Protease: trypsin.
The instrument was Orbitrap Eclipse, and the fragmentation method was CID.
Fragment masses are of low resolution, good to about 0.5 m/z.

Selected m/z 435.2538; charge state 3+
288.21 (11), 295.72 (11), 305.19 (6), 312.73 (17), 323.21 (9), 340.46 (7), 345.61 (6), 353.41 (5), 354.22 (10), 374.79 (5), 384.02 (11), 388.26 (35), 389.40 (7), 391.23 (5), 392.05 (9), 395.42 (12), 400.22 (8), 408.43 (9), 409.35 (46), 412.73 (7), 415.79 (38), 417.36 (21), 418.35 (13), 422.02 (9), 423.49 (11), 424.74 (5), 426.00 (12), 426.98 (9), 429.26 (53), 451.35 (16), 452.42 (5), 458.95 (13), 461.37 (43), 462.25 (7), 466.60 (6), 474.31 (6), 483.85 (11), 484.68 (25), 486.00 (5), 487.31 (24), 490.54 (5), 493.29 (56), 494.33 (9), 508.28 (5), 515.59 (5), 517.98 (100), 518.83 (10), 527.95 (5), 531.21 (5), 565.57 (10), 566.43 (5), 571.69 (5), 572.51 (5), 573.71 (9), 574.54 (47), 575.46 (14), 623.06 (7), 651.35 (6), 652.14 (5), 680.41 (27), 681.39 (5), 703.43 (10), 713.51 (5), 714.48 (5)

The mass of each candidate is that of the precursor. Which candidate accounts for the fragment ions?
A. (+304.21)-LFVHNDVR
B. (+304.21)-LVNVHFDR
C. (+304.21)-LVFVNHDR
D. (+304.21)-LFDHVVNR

D; (+304.21)-LFDHVVNR. b and y ions matched in the spectrum: 4 for A, 4 for B, 4 for C and 9 for D.

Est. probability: 98%
Peak identities: precursor-H2O³⁺ 429.26, b(4)²⁺ 409.35, y(3) 388.26, b(3) 680.41, y(4) 487.31, y(5)²⁺ 312.73, b(5)²⁺ 458.95, b(7)²⁺ or b(2) 565.57, y(3) iso1 389.40, b(3) iso1 681.39